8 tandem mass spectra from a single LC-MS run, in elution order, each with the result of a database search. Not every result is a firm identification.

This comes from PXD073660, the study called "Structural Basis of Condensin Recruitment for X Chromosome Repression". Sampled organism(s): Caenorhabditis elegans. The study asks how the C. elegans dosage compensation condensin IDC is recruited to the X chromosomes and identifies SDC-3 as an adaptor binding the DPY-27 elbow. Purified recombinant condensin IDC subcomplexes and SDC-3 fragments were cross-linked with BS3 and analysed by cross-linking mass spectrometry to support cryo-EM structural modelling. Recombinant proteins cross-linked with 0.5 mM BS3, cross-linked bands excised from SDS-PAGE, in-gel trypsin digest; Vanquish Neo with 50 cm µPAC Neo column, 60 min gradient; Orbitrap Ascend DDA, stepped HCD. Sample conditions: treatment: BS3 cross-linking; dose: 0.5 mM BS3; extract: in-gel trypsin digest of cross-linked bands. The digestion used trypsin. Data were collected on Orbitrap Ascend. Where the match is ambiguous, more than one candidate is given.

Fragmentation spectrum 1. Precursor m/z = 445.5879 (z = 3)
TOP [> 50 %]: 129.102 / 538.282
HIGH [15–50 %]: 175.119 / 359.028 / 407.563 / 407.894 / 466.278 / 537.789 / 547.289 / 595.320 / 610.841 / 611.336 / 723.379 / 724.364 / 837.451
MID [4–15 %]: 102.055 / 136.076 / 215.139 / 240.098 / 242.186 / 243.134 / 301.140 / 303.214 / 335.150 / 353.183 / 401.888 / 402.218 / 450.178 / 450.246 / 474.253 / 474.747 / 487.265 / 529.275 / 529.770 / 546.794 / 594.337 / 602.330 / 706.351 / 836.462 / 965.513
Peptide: IKQQIEQ[+0.9840]YKR
How sure: 55%
Not ruled out: IKQQ[+0.9840]IEQYKR (25%); IKQQIEQYKR at M+1 (10%); IKQ[+0.9840]QIEQYKR (5%)
Precursor neutral mass: 1333.742 Da
Assignments for the leading candidate:
- y8-H2O²⁺, 538.282
- y9²⁺, 611.336
- y5, 724.364
- y1, 175.119
- y9³⁺, 407.894
- y8²⁺, 547.289
- y3, 466.278
- y4, 595.320
- y6, 837.451
- y7-H2O²⁺, 474.253
- b2, 242.186
- y7-NH3²⁺, 474.747
- y7, 965.513
- y2, 303.214
- y9-H2O²⁺, 602.330
- internal IE, 243.134
- Imm-E, 102.055
- internal IE-CO, 215.139
- Imm-Y, 136.076
- y5-H2O, 706.351

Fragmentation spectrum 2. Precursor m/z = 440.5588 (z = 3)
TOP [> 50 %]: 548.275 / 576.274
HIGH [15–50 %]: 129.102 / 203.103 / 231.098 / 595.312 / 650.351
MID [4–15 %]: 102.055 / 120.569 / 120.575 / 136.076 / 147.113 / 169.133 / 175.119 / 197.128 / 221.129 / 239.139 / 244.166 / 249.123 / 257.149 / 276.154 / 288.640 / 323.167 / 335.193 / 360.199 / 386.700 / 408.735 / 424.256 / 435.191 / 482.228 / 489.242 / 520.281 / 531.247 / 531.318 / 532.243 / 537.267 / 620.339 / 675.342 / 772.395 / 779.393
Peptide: K[+58.0055]TM[+15.9949]IPVSENAR
How sure: 40%
Precursor neutral mass: 1318.655 Da
Assignments:
- y5, 576.274
- b4, 548.275
- y3, 360.199
- y6, 675.342
- y1, 175.119
- b3, 435.191
- y4, 489.242
- internal PV-CO, 169.133
- y7, 772.395
- a4, 520.281
- b5²⁺, 323.167
- internal PV, 197.128
- Imm-E, 102.055
- b4-NH3, 531.247
- y7²⁺, 386.700
- y5²⁺, 288.640

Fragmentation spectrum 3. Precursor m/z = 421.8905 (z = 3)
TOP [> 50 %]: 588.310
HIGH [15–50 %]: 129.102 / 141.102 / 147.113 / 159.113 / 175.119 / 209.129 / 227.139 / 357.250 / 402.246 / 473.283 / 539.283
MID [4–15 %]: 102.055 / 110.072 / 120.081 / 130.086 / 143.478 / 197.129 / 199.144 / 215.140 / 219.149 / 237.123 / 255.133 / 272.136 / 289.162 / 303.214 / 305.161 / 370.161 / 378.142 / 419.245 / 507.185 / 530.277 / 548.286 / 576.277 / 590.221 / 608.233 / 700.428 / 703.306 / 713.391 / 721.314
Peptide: SVEE[-18.0106]HETLPLK
How sure: 40%
Not ruled out: SVE[-18.0106]EHETLPLK (40%); S[-18.0106]VEEHETLPLK (10%)
Precursor neutral mass: 1262.650 Da
Assignments for the leading candidate:
- a2, 159.113
- y9²⁺, 539.283
- y1, 147.113
- y1-H2O, 129.102
- y3, 357.250
- y9-H2O²⁺, 530.277
- y1-NH3, 130.086
- y6, 700.428
- Imm-E, 102.055
- Imm-H, 110.072
- internal EE[-18.0106]H, 378.142
- internal EE[-18.0106]HE, 507.185
- y7²⁺, 419.245

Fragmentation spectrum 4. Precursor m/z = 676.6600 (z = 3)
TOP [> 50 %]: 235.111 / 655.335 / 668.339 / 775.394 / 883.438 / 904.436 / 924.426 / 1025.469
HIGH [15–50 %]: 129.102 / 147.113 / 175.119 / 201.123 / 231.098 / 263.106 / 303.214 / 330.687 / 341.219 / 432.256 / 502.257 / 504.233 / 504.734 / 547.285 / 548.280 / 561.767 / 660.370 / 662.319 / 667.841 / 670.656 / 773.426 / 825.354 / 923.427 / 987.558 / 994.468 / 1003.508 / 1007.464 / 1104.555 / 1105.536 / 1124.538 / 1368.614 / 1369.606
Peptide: M[+31.9898]VNYREVTVEDLDEKR
How sure: 85%
Formula: C84H138N24O32S
Calculated mass: 2026.9630 Da
Error: -2.4 ppm
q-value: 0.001
Precursor neutral mass: 2026.958 Da
Assignments:
- y7, 904.436
- a2, 235.111
- y6, 775.394
- y14²⁺, 883.438
- b8, 1025.469
- b7, 924.426
- b6, 825.354
- y5, 660.370
- b9, 1124.538
- y1, 175.119
- y8, 1003.508
- y4, 547.285
- b8-H2O, 1007.464
- y9, 1104.555
- b2, 263.106
- y2, 303.214
- internal YREV, 548.280
- y3, 432.256
- y8²⁺, 502.257
- b11 13C, 1369.606
- b8-H2O²⁺ 13C, 504.734
- parent-H2O³⁺, 670.656
- b8-H2O²⁺, 504.233
- b11, 1368.614
- internal VT, 201.123
- y5²⁺, 330.687

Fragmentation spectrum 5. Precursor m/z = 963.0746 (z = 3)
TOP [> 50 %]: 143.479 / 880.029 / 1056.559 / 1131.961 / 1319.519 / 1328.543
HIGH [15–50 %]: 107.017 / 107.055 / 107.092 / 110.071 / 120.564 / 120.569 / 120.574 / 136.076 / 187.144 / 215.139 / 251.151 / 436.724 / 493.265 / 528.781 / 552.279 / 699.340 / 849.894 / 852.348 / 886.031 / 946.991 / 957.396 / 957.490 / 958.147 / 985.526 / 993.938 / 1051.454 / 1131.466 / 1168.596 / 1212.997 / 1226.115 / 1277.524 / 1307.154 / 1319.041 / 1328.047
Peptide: LHQNLHELAPEDADDC[+57.0215]QDC[+57.0215]YETLT
How sure: 99%
Formula: C119H179N33O47S2
Calculated mass: 2886.2073 Da
Error: -1.8 ppm
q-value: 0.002
Precursor neutral mass: 2886.202 Da
Assignments:
- b9, 1056.559
- b22²⁺ 13C, 1328.543
- b22-NH3²⁺, 1319.519
- b19²⁺ 13C, 1131.961
- Imm-Y, 136.076
- b9²⁺, 528.781
- b19²⁺, 1131.466
- b18²⁺, 1051.454
- b21²⁺, 1277.524
- b2, 251.151
- b22²⁺, 1328.047
- b17²⁺, 993.938
- b7²⁺, 436.724
- y22²⁺, 1319.041
- y2-H2O, 215.139
- b20²⁺, 1212.997
- parent-NH3³⁺, 957.396
- b15²⁺, 849.894
- b8²⁺, 493.265
- b8, 985.526
- b12²⁺, 699.340
- Imm-H, 110.071

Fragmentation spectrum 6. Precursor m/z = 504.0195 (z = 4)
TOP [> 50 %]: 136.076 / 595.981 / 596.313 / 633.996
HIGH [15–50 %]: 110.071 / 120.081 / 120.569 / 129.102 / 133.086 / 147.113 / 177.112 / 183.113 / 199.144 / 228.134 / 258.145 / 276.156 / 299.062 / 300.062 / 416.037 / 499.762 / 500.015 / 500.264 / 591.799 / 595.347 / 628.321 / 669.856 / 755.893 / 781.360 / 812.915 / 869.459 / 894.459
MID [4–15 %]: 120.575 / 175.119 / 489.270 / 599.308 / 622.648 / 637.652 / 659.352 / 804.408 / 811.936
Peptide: LNYQRPPLHIDKFDEK
How sure: 99%
Formula: C92H141N25O26
Calculated mass: 2012.0480 Da
Error: +0.5 ppm
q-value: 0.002
Precursor neutral mass: 2012.049 Da
Assignments:
- y15³⁺, 633.996
- y14³⁺ 13C, 596.313
- Imm-Y, 136.076
- y14³⁺, 595.981
- y2, 276.156
- y2-H2O, 258.145
- y1-H2O, 129.102
- parent-NH3⁴⁺ 13C2, 500.264
- Imm-H, 110.071
- b2, 228.134
- y7, 894.459
- y1, 147.113
- parent-NH3⁴⁺, 499.762
- parent-NH3⁴⁺ 13C, 500.015
- b7, 869.459
- Imm-F, 120.081
- y11²⁺, 669.856
- b13²⁺, 811.936

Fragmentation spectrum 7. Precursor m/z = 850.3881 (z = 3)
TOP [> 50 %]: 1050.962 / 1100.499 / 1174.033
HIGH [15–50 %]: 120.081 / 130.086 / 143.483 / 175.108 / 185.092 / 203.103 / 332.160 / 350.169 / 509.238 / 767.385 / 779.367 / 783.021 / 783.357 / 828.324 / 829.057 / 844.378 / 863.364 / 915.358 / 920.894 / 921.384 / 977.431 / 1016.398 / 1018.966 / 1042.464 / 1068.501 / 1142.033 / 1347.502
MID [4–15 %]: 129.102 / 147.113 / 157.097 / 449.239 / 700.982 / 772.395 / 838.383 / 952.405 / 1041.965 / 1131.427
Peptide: no reliable match
Precursor neutral mass: 2548.142 Da

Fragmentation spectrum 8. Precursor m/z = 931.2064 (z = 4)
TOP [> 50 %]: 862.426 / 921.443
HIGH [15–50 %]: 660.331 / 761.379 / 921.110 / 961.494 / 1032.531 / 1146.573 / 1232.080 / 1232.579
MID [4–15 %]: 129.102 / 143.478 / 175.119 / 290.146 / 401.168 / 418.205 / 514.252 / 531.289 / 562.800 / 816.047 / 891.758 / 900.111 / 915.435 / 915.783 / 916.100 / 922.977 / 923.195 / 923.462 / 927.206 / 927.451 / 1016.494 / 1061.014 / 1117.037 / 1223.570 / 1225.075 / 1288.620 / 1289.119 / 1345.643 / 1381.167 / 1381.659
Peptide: [+57.0215]-VDELKGTLQTMM[+15.9949]AENIRDNTELNAVTTELQDR
How sure: 15%
Not ruled out: VD[+57.0215]ELKGTLQTMM[+15.9949]AENIRDNTELNAVTTELQDR (10%); VDE[+57.0215]LKGTLQTMM[+15.9949]AENIRDNTELNAVTTELQDR (10%); [+57.0215]-VDELKGTLQTM[+15.9949]MAENIRDNTELNAVTTELQDR (5%)
Precursor neutral mass: 3720.796 Da
Assignments for the leading candidate:
- y7, 862.426
- b24³⁺ 13C, 921.443
- y8, 961.494
- b21²⁺ 13C, 1232.579
- y6, 761.379
- b24³⁺, 921.110
- b21²⁺, 1232.080
- y10, 1146.573
- y9, 1032.531
- y5, 660.331
- b24²⁺ 13C, 1381.659
- y4, 531.289
- b22²⁺ 13C, 1289.119
- y1, 175.119
- b16-H2O²⁺, 915.435
- b10-H2O²⁺, 562.800
- b24²⁺, 1381.167
- b3, 401.168
- y3, 418.205
- y21²⁺, 1225.075
- b22²⁺, 1288.620
- a1, 129.102
- b4, 514.252
- y2, 290.146
- b21-NH3²⁺, 1223.570
- b23²⁺, 1345.643
- b19²⁺, 1117.037